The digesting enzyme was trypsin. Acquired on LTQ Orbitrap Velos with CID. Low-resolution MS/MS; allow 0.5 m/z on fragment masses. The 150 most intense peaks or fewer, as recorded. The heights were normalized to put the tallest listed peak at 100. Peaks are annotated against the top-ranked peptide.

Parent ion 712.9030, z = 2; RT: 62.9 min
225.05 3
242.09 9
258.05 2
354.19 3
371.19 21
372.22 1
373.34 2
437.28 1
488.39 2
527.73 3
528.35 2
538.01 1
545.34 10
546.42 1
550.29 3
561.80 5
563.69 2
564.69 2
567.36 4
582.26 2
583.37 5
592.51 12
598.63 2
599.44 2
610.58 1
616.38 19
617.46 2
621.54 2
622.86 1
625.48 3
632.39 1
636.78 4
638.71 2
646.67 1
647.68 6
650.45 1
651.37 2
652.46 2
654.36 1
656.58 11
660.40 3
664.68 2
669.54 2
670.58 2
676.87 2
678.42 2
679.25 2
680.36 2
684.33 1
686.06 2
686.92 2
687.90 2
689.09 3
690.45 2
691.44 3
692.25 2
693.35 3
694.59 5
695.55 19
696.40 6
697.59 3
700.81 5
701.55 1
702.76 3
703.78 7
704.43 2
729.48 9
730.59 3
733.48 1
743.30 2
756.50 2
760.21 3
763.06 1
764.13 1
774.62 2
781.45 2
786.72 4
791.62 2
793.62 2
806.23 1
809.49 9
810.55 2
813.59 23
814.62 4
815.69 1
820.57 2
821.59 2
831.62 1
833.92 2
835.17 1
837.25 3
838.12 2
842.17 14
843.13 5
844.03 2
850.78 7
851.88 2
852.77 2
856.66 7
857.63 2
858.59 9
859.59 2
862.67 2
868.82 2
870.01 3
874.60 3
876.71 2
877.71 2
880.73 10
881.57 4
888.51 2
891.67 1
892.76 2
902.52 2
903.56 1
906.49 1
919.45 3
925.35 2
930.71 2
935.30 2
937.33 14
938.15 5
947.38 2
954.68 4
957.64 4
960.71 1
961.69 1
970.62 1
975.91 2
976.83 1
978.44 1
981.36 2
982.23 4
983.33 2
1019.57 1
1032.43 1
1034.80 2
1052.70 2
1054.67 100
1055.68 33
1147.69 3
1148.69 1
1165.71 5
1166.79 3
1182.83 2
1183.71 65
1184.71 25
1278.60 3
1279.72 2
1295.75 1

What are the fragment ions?
| m/z | ion |
|---|---|
| 488.39 | y4 |
| 545.34 | y5 +G |
| 616.38 | y6 +A |
| 729.48 | y7 +I |
| 858.59 | y8 +E |
| 957.64 | y9 +V |
| 1054.67 | y10 +P |
| 1183.71 | y11 +E |
| 592.51 | y11 2+ |
| 656.58 | y12 2+ +Q |
| 242.09 | b2 +IQ |
| 371.19 | b3 +E |
| 567.36 | b5 +PV |
| 696.40 | b6 +E |
| 809.49 | b7 +I |
| 1052.70 | b10 +AGD |
| 354.19 | b3-NH3 |
| 550.29 | b5-NH3 |
| 919.45 | b9-H2O |
| 1147.69 | b11-H2O |
| 372.22 | b3 iso1 |
| 546.42 | y5 iso1 |
| 617.46 | y6 iso1 |
| 697.59 | b6 iso1 |
| 730.59 | y7 iso1 |
| 810.55 | b7 iso1 |
| 859.59 | y8 iso1 |
| 1055.68 | y10 iso1 |
| 1184.71 | y11 iso1 |

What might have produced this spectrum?
IQEPVEIAGDLLK
Estimated probability: 99%

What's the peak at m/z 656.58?
At m/z 656.58: y12 2+, corresponding to the last 12 residues (QEPVEIAGDLLK), charge 2+.

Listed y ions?
y4, y5, y6, y7, y8, y9, y10, y11 and y12.

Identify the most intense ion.
m/z 1054.67: y10, the last 10 residues (PVEIAGDLLK), charge 1+.